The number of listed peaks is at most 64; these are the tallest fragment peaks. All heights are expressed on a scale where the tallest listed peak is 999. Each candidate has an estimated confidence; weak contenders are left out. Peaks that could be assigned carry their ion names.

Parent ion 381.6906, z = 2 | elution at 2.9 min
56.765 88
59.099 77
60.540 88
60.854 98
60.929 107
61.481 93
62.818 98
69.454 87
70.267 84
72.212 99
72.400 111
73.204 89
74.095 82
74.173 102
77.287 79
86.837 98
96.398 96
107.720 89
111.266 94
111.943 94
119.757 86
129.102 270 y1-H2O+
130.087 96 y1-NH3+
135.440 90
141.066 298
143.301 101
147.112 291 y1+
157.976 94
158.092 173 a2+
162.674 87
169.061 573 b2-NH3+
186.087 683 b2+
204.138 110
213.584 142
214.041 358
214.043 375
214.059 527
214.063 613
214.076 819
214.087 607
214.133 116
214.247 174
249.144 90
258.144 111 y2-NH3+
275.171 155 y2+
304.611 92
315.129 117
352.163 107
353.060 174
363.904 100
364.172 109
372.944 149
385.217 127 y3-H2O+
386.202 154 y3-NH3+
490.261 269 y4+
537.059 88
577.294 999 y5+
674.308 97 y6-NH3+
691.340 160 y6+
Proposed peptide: ANSSQQK
Reliability: very strong, 99%
Precursor mass error: -0.2 ppm | Intensity explained: 36% | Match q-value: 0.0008 | Source protein: Large subunit ribosomal protein L21e (CNAG_02330, J9VSC4) | Residues: 44-50 | Taxon: Cryptococcus neoformans | Precursor neutral mass: 761.367 Da | Residues the ladder does not order: S4-Q5

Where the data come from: The sample under study is from Cryptococcus neoformans VNI. Sample details: strain: clinical isolate 2807 (VNI); material: cytoplasmic protein extract of yeast cells; medium: minimal medium. enzyme=trypsin. The mass spectrometer was Q Exactive HF.